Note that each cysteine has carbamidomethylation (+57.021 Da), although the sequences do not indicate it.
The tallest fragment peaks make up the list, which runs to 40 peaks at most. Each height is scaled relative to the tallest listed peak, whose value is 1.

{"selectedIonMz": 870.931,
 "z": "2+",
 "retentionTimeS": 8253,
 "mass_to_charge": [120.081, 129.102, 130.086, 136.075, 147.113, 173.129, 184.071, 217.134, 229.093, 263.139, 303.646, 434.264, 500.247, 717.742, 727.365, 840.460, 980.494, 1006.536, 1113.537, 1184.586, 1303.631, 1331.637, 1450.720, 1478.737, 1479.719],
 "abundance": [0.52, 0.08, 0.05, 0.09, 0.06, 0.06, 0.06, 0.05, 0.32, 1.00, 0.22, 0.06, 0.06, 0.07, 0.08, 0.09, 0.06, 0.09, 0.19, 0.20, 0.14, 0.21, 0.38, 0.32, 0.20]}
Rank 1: DRLDGAVLASDAFFPF - 0.90
PTMs: none
Molecular formula: C81H117N19O24
Calculated mass: 1739.8519 Da
Explained intensity: 57%
Cleavages seen: 7 of 15
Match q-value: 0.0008
From protein: Bifunctional purine biosynthesis protein PurH (purH, Q8DWK8)
Position in protein: 452-467
Organism: Streptococcus mutans
Measured neutral mass: 1739.847 Da
Termini: one end was not made by the enzyme
Residues whose order the peaks leave open: D1-D4, G5-V7, A9-D11, P15-F16
Fragment assignments:
- 263.139: y2
- 120.081: imm(F)
- 1478.737: b14
- 1331.637: b13
- 1184.586: b12
- 1113.537: b11
- 840.460: b8
- 727.365: b7
- 500.247: b4

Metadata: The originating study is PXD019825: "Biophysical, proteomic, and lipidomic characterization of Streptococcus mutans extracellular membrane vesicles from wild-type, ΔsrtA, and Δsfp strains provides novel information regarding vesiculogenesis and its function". The sample was taken from Streptococcus mutans serotype C. Experimental condition: material: cytoplasmic membrane; medium: Terleckyj defined medium; genotype: sfp deletion. Proteins were proteolysed with trypsin. The peptides were measured on Q Exactive HF.